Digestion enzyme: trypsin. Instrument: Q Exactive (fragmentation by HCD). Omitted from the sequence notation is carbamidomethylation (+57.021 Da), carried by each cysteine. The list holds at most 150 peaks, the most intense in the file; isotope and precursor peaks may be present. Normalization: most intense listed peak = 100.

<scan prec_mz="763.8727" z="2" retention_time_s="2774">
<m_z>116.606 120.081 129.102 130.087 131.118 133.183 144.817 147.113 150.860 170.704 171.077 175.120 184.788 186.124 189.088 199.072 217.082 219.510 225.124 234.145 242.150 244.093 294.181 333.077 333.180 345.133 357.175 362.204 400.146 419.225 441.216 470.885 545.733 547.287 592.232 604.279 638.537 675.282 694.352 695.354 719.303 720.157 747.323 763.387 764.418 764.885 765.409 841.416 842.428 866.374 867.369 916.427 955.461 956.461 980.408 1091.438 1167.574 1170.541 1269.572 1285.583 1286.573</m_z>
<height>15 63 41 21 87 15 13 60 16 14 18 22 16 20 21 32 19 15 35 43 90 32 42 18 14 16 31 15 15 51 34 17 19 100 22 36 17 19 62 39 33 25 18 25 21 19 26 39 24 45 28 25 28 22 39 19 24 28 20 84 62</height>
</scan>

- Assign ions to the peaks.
  120.081: imm F
129.102: y1-H2O
130.087: y1-NH3
147.113: y1
189.088: internal DT-CO
199.072: internal DT-H2O
217.082: internal DT
225.124: b2-NH3
234.145: y2
242.150: b2
244.093: internal QD
357.175: b3
362.204: y3
419.225: y4
547.287: y6
694.352: y7
695.354: y7 M+1
841.416: y8
955.461: y9
956.461: y9 M+1
1285.583: y12

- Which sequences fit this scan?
  LQDTNNFFGAGQSK
Conf.: 99%

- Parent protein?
  Calcium/calmodulin-dependent protein kinase II inhibitor 1 (Camk2n1, Q6QWF9), residues 29 to 42.